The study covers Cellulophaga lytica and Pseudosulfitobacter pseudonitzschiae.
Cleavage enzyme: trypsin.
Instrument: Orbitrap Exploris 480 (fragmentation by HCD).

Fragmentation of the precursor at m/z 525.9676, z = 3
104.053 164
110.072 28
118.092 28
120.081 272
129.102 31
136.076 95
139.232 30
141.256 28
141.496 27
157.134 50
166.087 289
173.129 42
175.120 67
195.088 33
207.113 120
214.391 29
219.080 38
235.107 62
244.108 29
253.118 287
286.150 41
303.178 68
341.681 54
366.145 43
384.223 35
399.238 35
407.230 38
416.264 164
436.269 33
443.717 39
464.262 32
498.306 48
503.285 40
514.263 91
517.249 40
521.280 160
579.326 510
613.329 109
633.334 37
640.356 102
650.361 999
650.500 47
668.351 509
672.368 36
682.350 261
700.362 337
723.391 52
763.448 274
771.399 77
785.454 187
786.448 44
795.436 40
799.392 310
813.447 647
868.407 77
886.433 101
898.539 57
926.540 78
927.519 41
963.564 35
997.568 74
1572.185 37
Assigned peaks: y1 175.120; y2 303.178; y3 416.264; y4 579.326; y5 650.361; y6 763.448; y8 963.564; b4 514.263; b5 613.329; b6 700.362; b7 813.447; b7^2 407.230; b8 926.540; b9 997.568; y2-17 286.150; y3-17 399.238; y5-17 633.334; b6-18 682.350; b6-18^2 341.681; b7-18 795.436; a6 672.368; a7 785.454; a8 898.539; int AY-28 207.113; int AY 235.107; int REIV 498.306; Y immonium 136.076
Candidates, best first:
1) DREIVSLIAYLQR - confident, 99%
Modifications: none | Share of listed intensity explained: 59% | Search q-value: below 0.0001 | Measured neutral mass: 1574.881 Da | Residues whose order the peaks leave open: D1-I4